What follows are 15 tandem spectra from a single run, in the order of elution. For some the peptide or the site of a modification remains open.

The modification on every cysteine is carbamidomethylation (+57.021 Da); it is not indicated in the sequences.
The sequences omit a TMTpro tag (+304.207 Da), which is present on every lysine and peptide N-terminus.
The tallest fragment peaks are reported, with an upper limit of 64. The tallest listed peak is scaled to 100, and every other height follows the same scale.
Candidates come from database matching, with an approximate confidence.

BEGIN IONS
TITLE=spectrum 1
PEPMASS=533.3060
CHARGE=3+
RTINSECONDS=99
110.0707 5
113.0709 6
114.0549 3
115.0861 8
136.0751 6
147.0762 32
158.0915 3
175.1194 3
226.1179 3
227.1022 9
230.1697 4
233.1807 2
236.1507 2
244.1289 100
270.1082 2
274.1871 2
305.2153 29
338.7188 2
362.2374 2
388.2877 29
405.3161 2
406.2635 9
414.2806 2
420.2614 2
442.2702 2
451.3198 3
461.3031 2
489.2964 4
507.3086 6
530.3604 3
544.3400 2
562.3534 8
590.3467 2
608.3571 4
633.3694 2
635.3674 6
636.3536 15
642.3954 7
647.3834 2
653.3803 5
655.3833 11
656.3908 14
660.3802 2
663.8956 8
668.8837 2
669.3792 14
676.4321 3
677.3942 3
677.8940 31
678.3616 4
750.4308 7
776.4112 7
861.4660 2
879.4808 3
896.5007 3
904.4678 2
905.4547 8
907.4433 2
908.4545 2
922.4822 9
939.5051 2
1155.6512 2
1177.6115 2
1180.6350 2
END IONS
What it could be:
1) TTER[Deamidated]EKPQ | 0.90
Calculated monoisotopic mass: 1596.8968 Da
Precursor mass error: -0.4 ppm
Fragment annotation:
y1 147.0762
y2 244.1289
y3 676.4321
y3++ 338.7188
b1 406.2635
b2 507.3086
b3 636.3536
b5 922.4822
b6++ 677.8940
y2-H2O 226.1179
y2-NH3 227.1022
b2-H2O 489.2964
b4-NH3 776.4112
b5-H2O 904.4678
b5-NH3 905.4547
b6-H2O++ 668.8837
b6-NH3++ 669.3792
a3 608.3571
KP internal 530.3604
EK-H2O internal 544.3400
EK internal 562.3534
whole tag 305.2153

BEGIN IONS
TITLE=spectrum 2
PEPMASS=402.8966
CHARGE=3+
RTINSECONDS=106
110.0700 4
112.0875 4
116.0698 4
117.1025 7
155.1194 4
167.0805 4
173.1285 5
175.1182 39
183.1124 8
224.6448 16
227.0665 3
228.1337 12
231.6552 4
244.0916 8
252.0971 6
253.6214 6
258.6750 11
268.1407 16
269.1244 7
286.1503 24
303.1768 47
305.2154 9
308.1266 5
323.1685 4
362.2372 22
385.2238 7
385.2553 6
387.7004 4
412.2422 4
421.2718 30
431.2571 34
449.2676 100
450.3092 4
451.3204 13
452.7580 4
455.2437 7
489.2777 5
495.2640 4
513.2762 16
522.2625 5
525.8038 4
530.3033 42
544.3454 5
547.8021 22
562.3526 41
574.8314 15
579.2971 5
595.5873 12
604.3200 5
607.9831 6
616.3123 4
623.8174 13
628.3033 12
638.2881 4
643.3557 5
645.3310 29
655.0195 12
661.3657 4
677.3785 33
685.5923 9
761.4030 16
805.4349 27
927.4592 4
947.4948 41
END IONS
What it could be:
1) GSLN[Deamidated]QVQR | 0.99
Calculated monoisotopic mass: 1205.6689 Da
Precursor mass error: -0.8 ppm
Fragment annotation:
y1 175.1182
y2 303.1768
y4 530.3033
y5 645.3310
y5++ 323.1685
b1 362.2372
b2 449.2676
b3 562.3526
b4 677.3785
b5 805.4349
y2-NH3 286.1503
y4-NH3 513.2762
y5-NH3 628.3033
b2-H2O 431.2571
b3-H2O 544.3454
a2 421.2718
QV internal 228.1337
N[Deamidated]Q internal 244.0916
imm(R-NH3) 112.0875
whole tag 305.2154

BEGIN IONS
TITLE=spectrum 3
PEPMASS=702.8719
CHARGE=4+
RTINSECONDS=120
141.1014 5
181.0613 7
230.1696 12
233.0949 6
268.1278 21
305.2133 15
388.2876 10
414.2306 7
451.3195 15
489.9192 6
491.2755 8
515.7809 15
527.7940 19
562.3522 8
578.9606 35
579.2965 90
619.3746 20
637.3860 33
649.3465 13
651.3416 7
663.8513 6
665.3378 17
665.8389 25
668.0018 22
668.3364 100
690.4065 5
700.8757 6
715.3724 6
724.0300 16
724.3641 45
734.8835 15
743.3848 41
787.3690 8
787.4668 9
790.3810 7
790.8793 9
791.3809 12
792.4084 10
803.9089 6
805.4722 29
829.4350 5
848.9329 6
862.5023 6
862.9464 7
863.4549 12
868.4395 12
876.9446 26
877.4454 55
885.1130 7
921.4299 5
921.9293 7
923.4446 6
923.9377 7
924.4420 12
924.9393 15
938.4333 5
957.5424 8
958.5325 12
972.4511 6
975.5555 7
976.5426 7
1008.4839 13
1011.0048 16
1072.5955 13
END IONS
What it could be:
1) GETGPAGRP[Oxidation]GEVGPPGPP[Oxidation]GPAGEK | 0.25
2) GETGPAGRP[Oxidation]GEVGPP[Oxidation]GPPGPAGEK | 0.10
3) anything else | 0.65
Fragment annotation (best match):
y1 451.3195
y3 637.3860
y5 805.4722
y6 862.5023
y8 1072.5955
b2 491.2755
b4 649.3465
b8++ 515.7809
b11++ 665.3378
b13++ 743.3848
y2-H2O 562.3522
y3-H2O 619.3746
y4-H2O 690.4065
y5-H2O 787.4668
y8-H2O++ 527.7940
GPP[Oxidation] internal 268.1278
whole tag 305.2133
b11++ isotope 665.8389

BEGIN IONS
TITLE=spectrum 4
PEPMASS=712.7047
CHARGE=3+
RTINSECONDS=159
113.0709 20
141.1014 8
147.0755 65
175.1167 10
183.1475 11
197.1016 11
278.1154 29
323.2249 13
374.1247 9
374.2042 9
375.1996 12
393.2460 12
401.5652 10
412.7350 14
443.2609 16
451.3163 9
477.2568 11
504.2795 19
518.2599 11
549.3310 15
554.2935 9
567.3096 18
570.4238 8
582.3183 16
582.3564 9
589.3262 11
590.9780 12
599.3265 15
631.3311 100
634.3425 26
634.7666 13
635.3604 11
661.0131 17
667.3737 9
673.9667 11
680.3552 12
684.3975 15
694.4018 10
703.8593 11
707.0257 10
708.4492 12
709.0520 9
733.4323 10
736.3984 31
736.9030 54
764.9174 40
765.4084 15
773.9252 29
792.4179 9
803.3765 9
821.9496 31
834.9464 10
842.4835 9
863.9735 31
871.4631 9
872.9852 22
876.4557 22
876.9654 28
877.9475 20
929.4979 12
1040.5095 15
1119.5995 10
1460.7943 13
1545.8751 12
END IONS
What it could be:
1) HRPEEGPPGPLGRTAMQ via the M+2 peak | 0.75
2) HRPEEGPPGPLGRTAMQ[Deamidated] via the M+1 peak | 0.15
Fragment annotation (best match):
y1 147.0755
y2 278.1154
b4++ 412.7350
b5++ 477.2568
b7++ 554.2935
b9++ 631.3311
b11++ 736.3984
b11++ isotope 736.9030

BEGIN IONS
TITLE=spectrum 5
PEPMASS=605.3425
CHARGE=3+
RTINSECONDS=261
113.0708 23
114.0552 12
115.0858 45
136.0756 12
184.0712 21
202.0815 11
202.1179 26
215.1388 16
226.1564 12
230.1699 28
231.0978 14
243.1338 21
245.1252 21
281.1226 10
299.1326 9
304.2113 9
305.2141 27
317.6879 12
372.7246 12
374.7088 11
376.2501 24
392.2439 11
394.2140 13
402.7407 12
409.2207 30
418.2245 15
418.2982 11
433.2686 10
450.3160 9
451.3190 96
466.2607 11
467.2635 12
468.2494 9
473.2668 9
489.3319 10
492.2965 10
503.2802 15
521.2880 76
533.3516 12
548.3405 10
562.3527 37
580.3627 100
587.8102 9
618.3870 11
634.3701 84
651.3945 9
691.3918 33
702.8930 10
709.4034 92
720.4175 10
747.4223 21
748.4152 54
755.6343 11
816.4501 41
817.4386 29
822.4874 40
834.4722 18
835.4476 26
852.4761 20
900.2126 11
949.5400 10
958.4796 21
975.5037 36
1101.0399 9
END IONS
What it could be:
1) SELNSRLEEK via the M+1 peak | 0.75
2) SELN[Deamidated]SRLEEK | 0.10
Fragment annotation (best match):
y1 451.3190
y2 580.3627
y3 709.4034
y4 822.4874
b1 392.2439
b2 521.2880
b3 634.3701
b4 748.4152
b5 835.4476
y2-H2O 562.3527
y3-H2O 691.3918
y4-H2O++ 402.7407
b2-H2O 503.2802
b5-H2O 817.4386
a4 720.4175
NS-H2O internal 184.0712
NS internal 202.0815
EL-CO internal 215.1388
EL internal 243.1338
whole tag 305.2141

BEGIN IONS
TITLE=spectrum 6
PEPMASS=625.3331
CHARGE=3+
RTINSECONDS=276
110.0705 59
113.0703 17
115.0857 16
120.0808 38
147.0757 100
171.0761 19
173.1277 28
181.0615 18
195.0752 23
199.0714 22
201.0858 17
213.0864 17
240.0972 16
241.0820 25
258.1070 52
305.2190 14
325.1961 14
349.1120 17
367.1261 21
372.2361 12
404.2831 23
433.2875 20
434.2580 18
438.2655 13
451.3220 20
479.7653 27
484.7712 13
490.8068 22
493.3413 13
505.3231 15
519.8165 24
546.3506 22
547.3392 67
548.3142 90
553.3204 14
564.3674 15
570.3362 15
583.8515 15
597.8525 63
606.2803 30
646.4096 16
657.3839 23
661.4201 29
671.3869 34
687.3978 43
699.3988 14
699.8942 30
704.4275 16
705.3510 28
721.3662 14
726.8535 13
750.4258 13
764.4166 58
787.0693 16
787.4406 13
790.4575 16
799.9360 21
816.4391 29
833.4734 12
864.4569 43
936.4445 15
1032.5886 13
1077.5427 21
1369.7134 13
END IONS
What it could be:
1) KQN[Deamidated]DVFGEAEQ | 0.95
Calculated monoisotopic mass: 1872.9715 Da
Precursor mass error: +3.2 ppm
Fragment annotation:
y1 147.0757
b2++ 433.2875
b3++ 490.8068
b4++ 548.3142
b5++ 597.8525
b6++ 671.3869
b7++ 699.8942
b8++ 764.4166
b9++ 799.9360
b10++ 864.4569
y2-H2O 258.1070
imm(F) 120.0808

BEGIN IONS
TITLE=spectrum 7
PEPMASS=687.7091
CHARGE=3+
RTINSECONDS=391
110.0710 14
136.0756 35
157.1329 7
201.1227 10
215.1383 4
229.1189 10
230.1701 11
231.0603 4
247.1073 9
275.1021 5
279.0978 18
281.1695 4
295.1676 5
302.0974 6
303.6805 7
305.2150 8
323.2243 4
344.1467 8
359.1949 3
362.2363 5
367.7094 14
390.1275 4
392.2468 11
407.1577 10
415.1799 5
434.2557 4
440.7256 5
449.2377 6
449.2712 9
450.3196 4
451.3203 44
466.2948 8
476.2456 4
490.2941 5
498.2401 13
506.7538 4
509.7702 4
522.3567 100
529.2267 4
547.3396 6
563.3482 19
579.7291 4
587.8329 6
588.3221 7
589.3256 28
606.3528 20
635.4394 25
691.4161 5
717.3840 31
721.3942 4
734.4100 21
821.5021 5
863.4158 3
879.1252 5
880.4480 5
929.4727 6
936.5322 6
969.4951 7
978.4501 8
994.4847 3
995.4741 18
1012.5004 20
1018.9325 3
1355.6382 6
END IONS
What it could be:
1) SGR[Deamidated]QYDIDDAIAK | 0.85
2) anything else | 0.15
Calculated monoisotopic mass: 2060.1035 Da
Precursor mass error: +0.9 ppm
Fragment annotation:
y1 451.3203
y2 522.3567
y3 635.4394
y5 821.5021
y6 936.5322
b1 392.2468
b2 449.2712
b3 606.3528
b3++ 303.6805
b4 734.4100
b4++ 367.7094
b5++ 449.2377
b6 1012.5004
b6++ 506.7538
b9 1355.6382
b3-NH3 589.3256
b3-NH3++ 295.1676
b4-NH3 717.3840
b4-NH3++ 359.1949
b5-NH3 880.4480
b5-NH3++ 440.7256
b6-H2O 994.4847
b6-NH3 995.4741
b6-NH3++ 498.2401
DI-CO internal 201.1227
DI internal 229.1189
DD internal 231.0603
YD internal 279.0978
DDA internal 302.0974
DID internal 344.1467
QYD internal 407.1577
IDDA internal 415.1799
imm(Y) 136.0756
whole tag 305.2150

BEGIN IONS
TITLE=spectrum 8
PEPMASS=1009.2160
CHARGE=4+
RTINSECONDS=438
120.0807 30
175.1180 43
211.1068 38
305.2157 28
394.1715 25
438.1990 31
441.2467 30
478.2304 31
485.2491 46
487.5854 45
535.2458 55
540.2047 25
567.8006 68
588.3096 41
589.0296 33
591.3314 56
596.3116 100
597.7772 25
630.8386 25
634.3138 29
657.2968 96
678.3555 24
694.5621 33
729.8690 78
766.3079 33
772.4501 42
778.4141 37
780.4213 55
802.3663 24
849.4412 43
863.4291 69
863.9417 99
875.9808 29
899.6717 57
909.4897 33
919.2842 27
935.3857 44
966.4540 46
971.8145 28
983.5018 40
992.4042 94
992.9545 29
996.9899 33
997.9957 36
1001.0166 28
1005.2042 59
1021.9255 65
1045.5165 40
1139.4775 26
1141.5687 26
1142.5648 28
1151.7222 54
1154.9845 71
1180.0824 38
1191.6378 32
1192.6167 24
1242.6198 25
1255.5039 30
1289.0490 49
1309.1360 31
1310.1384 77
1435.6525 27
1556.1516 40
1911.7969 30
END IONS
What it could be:
1) GPQGHQGPAGPP[Oxidation]GPP[Oxidation]GP[Oxidation]PGPP[Oxidation]GVSGGGYDFGYDGDFYR | 0.20
2) GPQGHQGPAGP[Oxidation]PGPP[Oxidation]GPP[Oxidation]GPP[Oxidation]GVSGGGYDFGYDGDFYR | 0.20
3) anything else | 0.60
Fragment annotation (best match):
y1 175.1180
y3 485.2491
y5 657.2968
y7 935.3857
y8 992.4042
y9 1139.4775
y13++ 766.3079
y22++ 1154.9845
b6 909.4897
b9++ 567.8006
b10++ 596.3116
b13++ 729.8690
b16++ 863.4291
b19++ 996.9899
b20++ 1045.5165
b23++ 1180.0824
b27++ 1309.1360
P[Oxidation]GPP[Oxidation]G internal 438.1990
PP[Oxidation]GPP[Oxidation] internal 478.2304
PP[Oxidation]GPP[Oxidation]G internal 535.2458
imm(F) 120.0807
whole tag 305.2157

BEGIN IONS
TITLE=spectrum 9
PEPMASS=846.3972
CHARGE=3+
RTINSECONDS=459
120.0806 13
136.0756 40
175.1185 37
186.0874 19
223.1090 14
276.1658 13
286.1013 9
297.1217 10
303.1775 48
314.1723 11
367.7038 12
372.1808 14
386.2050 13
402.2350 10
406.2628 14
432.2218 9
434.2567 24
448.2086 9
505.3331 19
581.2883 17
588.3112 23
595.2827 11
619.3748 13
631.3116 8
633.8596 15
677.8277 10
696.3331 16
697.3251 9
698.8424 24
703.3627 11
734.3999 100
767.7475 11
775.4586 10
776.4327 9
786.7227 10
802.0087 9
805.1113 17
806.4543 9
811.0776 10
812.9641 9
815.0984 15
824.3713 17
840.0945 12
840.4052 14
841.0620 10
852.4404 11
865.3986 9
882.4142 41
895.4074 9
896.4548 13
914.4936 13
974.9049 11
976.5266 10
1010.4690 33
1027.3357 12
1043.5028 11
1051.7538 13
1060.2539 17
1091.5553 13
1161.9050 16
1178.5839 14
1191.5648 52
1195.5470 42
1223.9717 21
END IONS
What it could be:
1) TVNDLEDSYGQQWTYEQR via the M+1 peak | 0.15
2) TVNDLEDSYGQ[Deamidated]QWTYEQR | 0.15
3) anything else | 0.70
Fragment annotation (best match):
y1 175.1185
y2 303.1775
y3 432.2218
y4 595.2827
y5 696.3331
y6 882.4142
y7 1010.4690
y9 1195.5470
b1 406.2628
b2 505.3331
b3 619.3748
b4 734.3999
b6 976.5266
b7 1091.5553
b8 1178.5839
GQ internal 186.0874
imm(Y) 136.0756

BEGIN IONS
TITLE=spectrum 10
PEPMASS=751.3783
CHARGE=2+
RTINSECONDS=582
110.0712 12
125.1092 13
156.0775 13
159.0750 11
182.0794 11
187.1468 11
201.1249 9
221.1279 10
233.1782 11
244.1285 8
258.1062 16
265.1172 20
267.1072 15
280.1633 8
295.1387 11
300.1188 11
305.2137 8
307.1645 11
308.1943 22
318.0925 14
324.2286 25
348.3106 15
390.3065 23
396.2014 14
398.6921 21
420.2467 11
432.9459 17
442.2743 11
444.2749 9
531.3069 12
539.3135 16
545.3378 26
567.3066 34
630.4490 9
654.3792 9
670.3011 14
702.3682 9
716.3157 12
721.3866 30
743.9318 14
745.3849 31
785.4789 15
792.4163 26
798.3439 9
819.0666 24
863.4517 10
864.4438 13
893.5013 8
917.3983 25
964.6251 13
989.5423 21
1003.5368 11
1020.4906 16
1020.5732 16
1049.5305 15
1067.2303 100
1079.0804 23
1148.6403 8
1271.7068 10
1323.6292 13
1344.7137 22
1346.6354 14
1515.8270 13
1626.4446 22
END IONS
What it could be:
1) DFPGAAGEISAY | 0.85
2) anything else | 0.15
Calculated monoisotopic mass: 1500.7421 Da
Precursor mass error: -0.0 ppm
Fragment annotation:
y1 182.0794
b1 420.2467
b2 567.3066
b4 721.3866
b5 792.4163
b6 863.4517
b8 1049.5305
a2 539.3135
whole tag 305.2137

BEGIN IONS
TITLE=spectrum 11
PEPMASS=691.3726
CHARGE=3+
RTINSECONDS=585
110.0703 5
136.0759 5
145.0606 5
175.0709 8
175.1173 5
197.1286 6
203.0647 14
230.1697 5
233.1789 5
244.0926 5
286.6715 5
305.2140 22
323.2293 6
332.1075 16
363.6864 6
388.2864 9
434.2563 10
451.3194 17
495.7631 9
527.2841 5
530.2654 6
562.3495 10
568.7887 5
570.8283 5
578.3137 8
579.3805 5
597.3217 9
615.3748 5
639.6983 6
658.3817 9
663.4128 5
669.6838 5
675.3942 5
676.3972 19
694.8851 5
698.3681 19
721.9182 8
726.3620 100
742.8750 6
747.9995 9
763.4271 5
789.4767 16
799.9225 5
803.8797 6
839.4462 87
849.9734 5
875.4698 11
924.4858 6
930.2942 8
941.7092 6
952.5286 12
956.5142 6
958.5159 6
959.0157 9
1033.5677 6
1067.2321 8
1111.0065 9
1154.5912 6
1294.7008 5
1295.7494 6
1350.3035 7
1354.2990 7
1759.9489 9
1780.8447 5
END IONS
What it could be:
1) EYELLSDELN[Ammonia-loss]QK | 0.70
2) anything else | 0.30
Fragment annotation:
y1 451.3194
y2 579.3805
y3 676.3972
y4 789.4767
b1 434.2563
b2 597.3217
b3 726.3620
b4 839.4462
b5 952.5286
b7 1154.5912
y2-NH3 562.3495
y3-H2O 658.3817
a3 698.3681
SD-CO internal 175.0709
SD internal 203.0647
SDE internal 332.1075
imm(Y) 136.0759
whole tag 305.2140

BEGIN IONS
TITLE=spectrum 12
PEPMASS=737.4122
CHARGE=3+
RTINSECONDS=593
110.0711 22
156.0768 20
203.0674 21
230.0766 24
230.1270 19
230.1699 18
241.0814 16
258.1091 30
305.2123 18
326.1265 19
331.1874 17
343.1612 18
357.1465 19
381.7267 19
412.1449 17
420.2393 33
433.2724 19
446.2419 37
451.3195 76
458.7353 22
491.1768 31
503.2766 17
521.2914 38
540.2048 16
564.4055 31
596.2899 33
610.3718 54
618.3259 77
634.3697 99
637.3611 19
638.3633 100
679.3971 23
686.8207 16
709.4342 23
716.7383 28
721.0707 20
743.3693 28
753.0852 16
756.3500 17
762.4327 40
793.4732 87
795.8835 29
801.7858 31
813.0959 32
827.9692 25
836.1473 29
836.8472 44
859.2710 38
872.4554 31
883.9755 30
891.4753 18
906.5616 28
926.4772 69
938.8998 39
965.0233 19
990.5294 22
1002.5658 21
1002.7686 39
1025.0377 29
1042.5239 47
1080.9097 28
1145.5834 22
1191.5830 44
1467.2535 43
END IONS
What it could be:
1) DTLQEANDILN[Deamidated]NLK | 0.50
2) DTLQEANDILNN[Deamidated]LK | 0.50
Fragment annotation (best match):
y1 451.3195
y2 564.4055
y4 793.4732
y5 906.5616
b1 420.2393
b2 521.2914
b3 634.3697
b4 762.4327
b5 891.4753
b8 1191.5830
b2-H2O 503.2766
NDI internal 343.1612
whole tag 305.2123

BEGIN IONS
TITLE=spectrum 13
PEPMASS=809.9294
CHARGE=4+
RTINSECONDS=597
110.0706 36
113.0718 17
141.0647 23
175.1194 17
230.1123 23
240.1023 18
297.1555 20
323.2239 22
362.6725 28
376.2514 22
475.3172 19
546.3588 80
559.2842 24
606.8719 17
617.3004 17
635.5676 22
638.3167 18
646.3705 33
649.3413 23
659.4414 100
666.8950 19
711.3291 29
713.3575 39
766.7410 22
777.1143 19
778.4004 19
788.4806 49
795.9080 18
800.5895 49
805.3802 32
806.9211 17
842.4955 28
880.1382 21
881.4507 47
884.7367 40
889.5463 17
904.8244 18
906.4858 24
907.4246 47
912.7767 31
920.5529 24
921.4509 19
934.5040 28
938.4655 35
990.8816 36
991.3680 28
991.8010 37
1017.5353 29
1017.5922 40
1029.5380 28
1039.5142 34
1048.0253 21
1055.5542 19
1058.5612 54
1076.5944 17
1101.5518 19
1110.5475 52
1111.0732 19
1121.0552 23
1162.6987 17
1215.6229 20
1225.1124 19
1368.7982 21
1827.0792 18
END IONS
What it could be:
1) AVAIETQPAQ[Deamidated]GELDAVARATGPAPGPTGER via the M+1 peak | 0.55
2) AVAIETQPAQGELDAVARATGPAPGPTGER via the M+2 peak | 0.35
Fragment annotation (best match):
y1 175.1194
y5 559.2842
y7 713.3575
y9 881.4507
y10 938.4655
y11 1039.5142
y12 1110.5475
b1 376.2514
b2 475.3172
b3 546.3588
b4 659.4414
b5 788.4806
b6 889.5463
b7 1017.5922
y10-NH3 921.4509
y23-NH3++ 1101.5518
y25-H2O++ 1215.6229
ATG internal 230.1123
QPA internal 297.1555

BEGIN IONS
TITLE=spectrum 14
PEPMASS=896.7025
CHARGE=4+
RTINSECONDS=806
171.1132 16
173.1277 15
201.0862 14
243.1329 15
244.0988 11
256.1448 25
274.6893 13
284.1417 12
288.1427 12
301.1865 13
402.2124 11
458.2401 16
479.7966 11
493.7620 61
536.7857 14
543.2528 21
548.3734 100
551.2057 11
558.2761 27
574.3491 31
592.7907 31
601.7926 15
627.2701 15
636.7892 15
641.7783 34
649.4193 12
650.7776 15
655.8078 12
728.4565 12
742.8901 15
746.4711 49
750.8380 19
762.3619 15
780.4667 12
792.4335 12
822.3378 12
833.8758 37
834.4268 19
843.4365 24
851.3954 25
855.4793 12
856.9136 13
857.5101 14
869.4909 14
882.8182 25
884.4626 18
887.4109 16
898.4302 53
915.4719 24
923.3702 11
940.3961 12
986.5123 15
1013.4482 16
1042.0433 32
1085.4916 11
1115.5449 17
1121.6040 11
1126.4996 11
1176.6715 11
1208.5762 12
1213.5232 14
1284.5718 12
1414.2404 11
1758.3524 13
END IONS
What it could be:
1) SLS[Phospho]PEDAESLSVLSVPSPDTANQEPTPK | 0.85
2) anything else | 0.15
Calculated monoisotopic mass: 3582.7839 Da
Precursor mass error: -0.8 ppm
Fragment annotation:
y2 548.3734
y2++ 274.6893
y3 649.4193
y4 746.4711
y13++ 843.4365
b5 898.4302
b6 1013.4482
b8 1213.5232
y4-H2O 728.4565
y5-H2O 857.5101
y13-H2O++ 834.4268
y14-NH3++ 884.4626
b3-H3PO4 574.3491
b6-H3PO4 915.4719
b7-H3PO4 986.5123
b8-H3PO4 1115.5449
PDTANQ internal 627.2701

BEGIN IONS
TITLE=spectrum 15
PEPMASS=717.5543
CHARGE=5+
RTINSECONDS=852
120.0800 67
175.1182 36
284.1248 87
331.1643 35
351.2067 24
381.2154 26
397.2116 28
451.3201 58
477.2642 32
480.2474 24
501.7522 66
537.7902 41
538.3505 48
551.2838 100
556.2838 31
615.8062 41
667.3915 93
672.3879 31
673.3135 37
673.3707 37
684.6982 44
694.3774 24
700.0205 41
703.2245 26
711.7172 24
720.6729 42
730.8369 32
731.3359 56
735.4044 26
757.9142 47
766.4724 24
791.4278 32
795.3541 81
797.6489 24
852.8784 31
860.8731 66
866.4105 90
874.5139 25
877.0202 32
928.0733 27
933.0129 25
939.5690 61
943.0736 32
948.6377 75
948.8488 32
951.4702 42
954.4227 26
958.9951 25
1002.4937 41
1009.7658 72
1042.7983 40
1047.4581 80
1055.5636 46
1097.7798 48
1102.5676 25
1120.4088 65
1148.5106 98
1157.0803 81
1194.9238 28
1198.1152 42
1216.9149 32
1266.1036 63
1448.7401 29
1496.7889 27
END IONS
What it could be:
1) SHCIAEVEN[Deamidated]DEMPADLPSLAADFVESK | 0.90
Calculated monoisotopic mass: 3582.7355 Da
Precursor mass error: -0.1 ppm
Fragment annotation:
y1 451.3201
y2 538.3505
y3 667.3915
b6 1002.4937
b6++ 501.7522
b7++ 551.2838
b8++ 615.8062
b9++ 673.3135
b10++ 730.8369
b11++ 795.3541
b12++ 860.8731
PAD internal 284.1248
imm(F) 120.0800
b10++ isotope 731.3359

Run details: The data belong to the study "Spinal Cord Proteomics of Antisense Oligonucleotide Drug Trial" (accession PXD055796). This one is from Homo sapiens. Sample conditions: run type: fraction series; material: spinal cord tissue; extract: high-pH reversed-phase peptide fraction; fraction: 56. Proteolytic enzyme: trypsin. Instrument: Orbitrap Astral, HCD.